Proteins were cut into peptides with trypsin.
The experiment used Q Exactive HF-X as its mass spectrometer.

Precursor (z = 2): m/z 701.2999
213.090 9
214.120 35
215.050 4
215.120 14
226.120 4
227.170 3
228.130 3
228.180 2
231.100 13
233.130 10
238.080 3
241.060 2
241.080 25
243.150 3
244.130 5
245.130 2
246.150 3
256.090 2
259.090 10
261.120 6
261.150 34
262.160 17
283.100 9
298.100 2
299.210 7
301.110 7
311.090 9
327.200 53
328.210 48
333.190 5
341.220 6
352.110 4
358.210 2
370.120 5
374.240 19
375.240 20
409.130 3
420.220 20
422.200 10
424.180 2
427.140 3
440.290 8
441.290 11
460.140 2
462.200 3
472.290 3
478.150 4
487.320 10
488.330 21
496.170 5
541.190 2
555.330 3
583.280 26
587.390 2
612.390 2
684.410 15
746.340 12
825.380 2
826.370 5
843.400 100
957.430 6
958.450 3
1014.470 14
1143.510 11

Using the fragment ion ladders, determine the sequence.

For the precursor at m/z 701.2999 in charge state 2+, the neutral mass is 1400.585 Da.

y series | from C-terminus | start H2O + H+ (19.018):
y? 333.190: +314.172 = a gap that fits K + W (order open)
y? 420.220: +87.030 = S
y? 583.280: +163.060 = Y
y? 746.340: +163.060 = Y
y? 843.400: +97.060 = P
y? 957.430: +114.030 = N
y? 1014.470: +57.040 = G
y? 1143.510: +129.040 = E
From the last y ion to the intact peptide (MH+): 258.08 = a mass that would fit E + E

So far the sequence reads (258.08 Da)EGNPYYS(314.172 Da), with masses in place of the unread parts.

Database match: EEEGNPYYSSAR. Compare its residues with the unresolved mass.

The gap of 258.08 is EE, calculated 258.085.
The gap of 314.172 is SAR, calculated 314.170.
Total: 1400.584 Da calculated, 1400.585 Da from the precursor.

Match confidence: 99%
Matched peaks: [(333.190, "y3"), (420.220, "y4"), (583.280, "y5"), (746.340, "y6"), (843.400, "y7"), (422.200, "y7++"), (957.430, "y8"), (1014.470, "y9"), (1143.510, "y10"), (259.090, "b2"), (825.380, "y7-H2O"), (826.370, "y7-NH3"), (241.080, "b2-H2O"), (370.120, "b3-H2O"), (427.140, "b4-H2O"), (541.190, "b5-H2O"), (231.100, "a2")]